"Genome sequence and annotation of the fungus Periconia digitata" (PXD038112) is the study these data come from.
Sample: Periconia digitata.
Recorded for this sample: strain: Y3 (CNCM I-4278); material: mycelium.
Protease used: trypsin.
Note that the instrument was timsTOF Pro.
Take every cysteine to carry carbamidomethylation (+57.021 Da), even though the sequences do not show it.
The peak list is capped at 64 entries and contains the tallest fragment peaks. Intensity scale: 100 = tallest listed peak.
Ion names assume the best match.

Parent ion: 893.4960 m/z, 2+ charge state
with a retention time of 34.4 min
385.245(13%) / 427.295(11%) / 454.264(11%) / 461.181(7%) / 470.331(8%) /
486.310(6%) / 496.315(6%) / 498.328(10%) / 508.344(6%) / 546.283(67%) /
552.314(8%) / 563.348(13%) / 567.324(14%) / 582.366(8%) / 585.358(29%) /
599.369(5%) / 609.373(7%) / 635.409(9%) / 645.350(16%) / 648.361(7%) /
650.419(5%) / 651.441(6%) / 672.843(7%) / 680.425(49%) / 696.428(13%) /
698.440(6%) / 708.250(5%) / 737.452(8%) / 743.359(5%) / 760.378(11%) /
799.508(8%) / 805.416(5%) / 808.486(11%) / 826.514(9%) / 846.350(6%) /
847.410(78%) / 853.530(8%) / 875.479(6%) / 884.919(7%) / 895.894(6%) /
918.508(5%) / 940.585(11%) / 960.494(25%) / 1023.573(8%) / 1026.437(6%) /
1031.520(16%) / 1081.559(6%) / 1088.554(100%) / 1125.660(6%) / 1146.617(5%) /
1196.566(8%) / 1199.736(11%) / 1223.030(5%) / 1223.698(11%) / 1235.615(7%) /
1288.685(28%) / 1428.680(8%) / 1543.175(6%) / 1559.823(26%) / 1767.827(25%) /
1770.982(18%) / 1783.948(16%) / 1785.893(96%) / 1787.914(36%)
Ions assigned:
546.28: y_5
645.35: y_6 +V
760.38: y_7 +D
847.41: y_8 +S
960.49: y_9 +L
1031.52: y_10 +A
1088.55: y_11 +G
1288.69: y_13 +TV
1559.82: y_16 +SIA
427.30: b_4
498.33: b_5 +A
599.37: b_6 +T
698.44: b_7 +V
826.51: b_9 +GA
743.36: y_7-NH3
680.43: b_7-H2O
737.45: b_8-H2O
808.49: b_9-H2O
470.33: a_5
385.25: internal ISIA
Candidate peptides:
#1 LISIATVGALSDVPSNTK: confident, 99%
Calculated monoisotopic mass: 1784.9884 Da; Precursor error: -6.1 ppm; Intensity explained: 50%; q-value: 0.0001; From protein: Uncharacterized protein (PDIGIT_LOCUS3147, A0A9W4XM44); Protein positions: 422-439; Species: Periconia digitata; Precursor neutral mass: 1784.977 Da; Order taken from the database: S3-I4, P14-K18